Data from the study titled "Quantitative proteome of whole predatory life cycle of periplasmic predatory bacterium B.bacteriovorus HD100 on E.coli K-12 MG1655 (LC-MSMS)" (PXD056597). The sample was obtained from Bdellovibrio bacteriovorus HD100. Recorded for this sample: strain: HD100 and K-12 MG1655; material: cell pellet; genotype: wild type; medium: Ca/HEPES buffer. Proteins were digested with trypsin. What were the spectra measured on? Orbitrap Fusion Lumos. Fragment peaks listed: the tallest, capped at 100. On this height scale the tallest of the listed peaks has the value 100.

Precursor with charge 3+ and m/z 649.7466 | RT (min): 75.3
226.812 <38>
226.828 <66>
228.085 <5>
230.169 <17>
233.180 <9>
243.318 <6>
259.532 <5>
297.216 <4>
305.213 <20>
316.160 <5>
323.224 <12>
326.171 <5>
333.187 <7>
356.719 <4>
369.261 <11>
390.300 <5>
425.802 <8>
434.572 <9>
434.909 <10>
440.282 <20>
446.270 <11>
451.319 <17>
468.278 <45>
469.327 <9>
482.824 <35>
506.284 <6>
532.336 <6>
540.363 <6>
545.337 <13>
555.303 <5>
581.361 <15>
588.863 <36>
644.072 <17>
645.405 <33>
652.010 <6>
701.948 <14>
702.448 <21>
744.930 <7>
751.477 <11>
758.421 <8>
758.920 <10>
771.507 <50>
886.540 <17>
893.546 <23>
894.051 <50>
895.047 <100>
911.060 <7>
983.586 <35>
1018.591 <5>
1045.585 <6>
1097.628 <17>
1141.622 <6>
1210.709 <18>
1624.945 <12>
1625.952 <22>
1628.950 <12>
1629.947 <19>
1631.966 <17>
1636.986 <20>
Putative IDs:
1. (tmtpro)-K(tmtpro)LNPDLIVLGTR, probability 99%
Modifications: a TMTpro tag on the N-terminus and a TMTpro tag on K1 | Monoisotopic mass: 1946.2174 Da | Precursor mass error: +0.3 ppm | Matched intensity: 37% | Bonds covered: 9 of 11 | Protein match: UspA domain-containing protein (Bd3819, Q6MGV2) | Residues: 103-114 | Protein's organism: Bdellovibrio bacteriovorus | Observed mass: 1946.218 Da | Order not fixed by the main ion series: G10-R12
Ions assigned: 333.187 -> y3+ +GTR | 446.270 -> y4+ +L | 545.337 -> y5+ +V | 771.507 -> y7+ +LI | 886.540 -> y8+ +D | 983.586 -> y9+ +P | 1097.628 -> y10+ +N | 1210.709 -> y11+ +L | 369.261 -> b1++ +(tmtpro)-K(tmtpro) | 425.802 -> b2++ +L | 482.824 -> b3++ +N | 588.863 -> b5++ +PD | 645.405 -> b6++ +L | 701.948 -> b7++ +I | 751.477 -> b8++ +V | 316.160 -> y3-NH3+ | 644.072 -> parent-NH3+++ | 326.171 -> internal-PDL | 305.213 -> tag ion | 702.448 -> b7++ 13C